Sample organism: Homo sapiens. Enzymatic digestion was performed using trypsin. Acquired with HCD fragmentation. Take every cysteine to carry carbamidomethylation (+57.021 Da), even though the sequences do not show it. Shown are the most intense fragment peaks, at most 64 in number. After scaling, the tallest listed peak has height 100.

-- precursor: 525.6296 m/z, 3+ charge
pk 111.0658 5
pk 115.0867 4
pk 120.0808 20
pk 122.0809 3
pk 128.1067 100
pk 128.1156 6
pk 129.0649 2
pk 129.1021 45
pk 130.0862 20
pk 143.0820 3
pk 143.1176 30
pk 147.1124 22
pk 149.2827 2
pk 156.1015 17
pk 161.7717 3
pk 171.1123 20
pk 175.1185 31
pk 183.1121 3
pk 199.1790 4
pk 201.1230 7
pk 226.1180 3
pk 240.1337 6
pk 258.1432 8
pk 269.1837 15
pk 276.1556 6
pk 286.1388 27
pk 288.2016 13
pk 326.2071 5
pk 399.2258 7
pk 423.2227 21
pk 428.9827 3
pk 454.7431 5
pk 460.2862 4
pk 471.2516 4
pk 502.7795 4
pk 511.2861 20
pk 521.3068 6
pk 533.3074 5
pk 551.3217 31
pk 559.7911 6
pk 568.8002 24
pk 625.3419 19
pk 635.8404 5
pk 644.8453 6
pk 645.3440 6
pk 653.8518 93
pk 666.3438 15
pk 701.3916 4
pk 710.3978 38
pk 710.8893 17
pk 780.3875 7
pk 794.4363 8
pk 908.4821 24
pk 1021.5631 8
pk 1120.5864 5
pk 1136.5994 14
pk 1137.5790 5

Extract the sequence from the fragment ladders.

Precursor m/z 525.6296, charge 3+, neutral mass 1573.867 Da.

The y series goes from the C-terminus, and its starting value is water plus a proton (19.018):
y1 147.1124: +128.0946 = K
y2 276.1556: +129.0432 = E
y3 423.2227: +147.0671 = F
y4 551.3217: +128.0990 = K
y5 666.3438: +115.0221 = D
y6 794.4363: +128.0925 = K
y7 908.4821: +114.0458 = N
y8 1021.5631: +113.0810 = L/I
y9 1136.5994: +115.0363 = D
MH+ minus the last y ion: 438.27 = a gap, left open

b series, read from the N-terminus, starting from a proton (1.007):
b1 156.1015: +155.0942 = L/I with the terminal +42.01
b2 269.1837: +113.0822 = L/I
b3 326.2071: +57.0234 = G

Between the cleavages of b 326.2071 and y 1136.5994, by the precursor mass: 113.08 = L/I

The matching sequence is [Acetyl]-IIGIDLNKDKFEK, which has a calculated mass of 1573.872 Da. The mass differences alone cannot distinguish L from I.

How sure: 0.99
Fragment assignments: y1 = 147.1124, y2 = 276.1556, y3 = 423.2227, y4 = 551.3217, y5 = 666.3438, y6 = 794.4363, y7 = 908.4821, y7^2 = 454.7431, y8 = 1021.5631, y8^2 = 511.2861, y9 = 1136.5994, y9^2 = 568.8002, y10^2 = 625.3419, y11^2 = 653.8518, y12^2 = 710.3978, b1 = 156.1015, b2 = 269.1837, b3 = 326.2071, y1-18 = 129.1021, y1-17 = 130.0862, y2-18 = 258.1432, y4-18 = 533.3074, y9-18^2 = 559.7911, y11-18^2 = 644.8453, y11-17^2 = 645.3440, y12-18^2 = 701.3916, a1 = 128.1067, internal IG-28 = 143.1176, internal IG = 171.1123, internal GID = 286.1388, internal IGID = 399.2258, internal DLNK = 471.2516, imm. F = 120.0808